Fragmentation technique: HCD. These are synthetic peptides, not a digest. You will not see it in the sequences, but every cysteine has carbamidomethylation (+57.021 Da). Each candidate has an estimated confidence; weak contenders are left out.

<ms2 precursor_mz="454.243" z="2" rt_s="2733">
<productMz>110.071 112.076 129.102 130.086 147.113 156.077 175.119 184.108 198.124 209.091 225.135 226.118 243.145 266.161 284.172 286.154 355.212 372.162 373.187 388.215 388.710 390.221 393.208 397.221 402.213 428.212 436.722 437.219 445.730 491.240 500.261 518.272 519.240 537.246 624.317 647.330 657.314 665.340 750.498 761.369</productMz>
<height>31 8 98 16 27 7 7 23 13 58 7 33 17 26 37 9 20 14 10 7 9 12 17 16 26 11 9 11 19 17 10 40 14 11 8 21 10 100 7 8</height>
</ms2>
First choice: NKFYAHK
Match probability: 0.99
Other contenders: none close
Mods: none
Formula: C43H62N12O10
Share of listed intensity explained: 63%
Bond coverage: 6 of 6
Assigned peaks:
y1 +K	147.113
y2 +H	284.172
y3 +A	355.212
y4 +Y	518.272
y5 +F	665.340
y6++ +K	397.221
b2 +NK	243.145
b5 +FYA	624.317
b6 +H	761.369
y1-H2O	129.102
y1-NH3	130.086
y2-H2O	266.161
y4-H2O	500.261
y6-NH3++	388.710
b2-H2O	225.135
b2-NH3	226.118
b3-NH3	373.187
prec-NH3++	445.730
imm H	110.071